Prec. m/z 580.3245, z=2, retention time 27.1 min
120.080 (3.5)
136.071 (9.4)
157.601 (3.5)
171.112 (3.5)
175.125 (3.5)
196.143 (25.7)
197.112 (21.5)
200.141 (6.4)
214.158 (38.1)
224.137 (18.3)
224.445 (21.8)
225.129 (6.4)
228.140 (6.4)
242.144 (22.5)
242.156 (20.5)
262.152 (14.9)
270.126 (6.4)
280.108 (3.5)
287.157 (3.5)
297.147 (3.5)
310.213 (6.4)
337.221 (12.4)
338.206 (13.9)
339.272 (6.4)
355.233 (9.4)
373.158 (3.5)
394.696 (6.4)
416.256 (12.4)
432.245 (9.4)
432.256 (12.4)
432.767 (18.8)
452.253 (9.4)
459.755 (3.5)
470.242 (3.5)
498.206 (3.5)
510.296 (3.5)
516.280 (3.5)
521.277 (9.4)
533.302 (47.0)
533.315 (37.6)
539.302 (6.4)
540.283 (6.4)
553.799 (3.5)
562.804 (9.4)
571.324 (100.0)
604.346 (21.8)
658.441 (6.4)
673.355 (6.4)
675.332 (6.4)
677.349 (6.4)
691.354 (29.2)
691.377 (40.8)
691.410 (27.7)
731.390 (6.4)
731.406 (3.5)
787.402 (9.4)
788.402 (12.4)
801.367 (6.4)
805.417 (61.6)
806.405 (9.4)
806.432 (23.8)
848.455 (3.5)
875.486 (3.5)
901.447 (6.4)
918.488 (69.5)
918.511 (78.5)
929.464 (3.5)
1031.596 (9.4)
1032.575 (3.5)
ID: QLINSATGISR (high)
Monoisotopic mass: 1158.6357 Da
Bond coverage: 9 of 10
Fragment matches:
internal GI 171.112
y1 175.125
a2 214.158
b2-H2O 224.137
b2-NH3 225.129
b2 242.144
y2 262.152
b3-H2O 337.221
b3-NH3 338.206
b3 355.233
y8-NH3 2+ 394.696
y4 432.256
b4-NH3 452.253
y9 2+ 459.755
y10 2+ 516.280
y5 533.302
b5-NH3 539.302
parent-H2O 2+ 571.324
y6 604.346
y7-H2O 673.355
y7 691.377
y8-H2O 787.402
y8-NH3 788.402
y8 805.417
y8 isotope 806.432
y9-NH3 901.447
y9 918.511
y10 1031.596

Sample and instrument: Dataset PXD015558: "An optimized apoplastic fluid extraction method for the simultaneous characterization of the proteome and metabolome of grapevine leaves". Taxonomy: Vitis vinifera. Sample conditions: material: leaf apoplastic fluid; extract: apoplastic proteins, methanol/ammonium acetate precipitated, in-gel trypsin digest. Protein digestion was performed with trypsin. The mass spectrometer used for acquisition was TripleTOF 6600.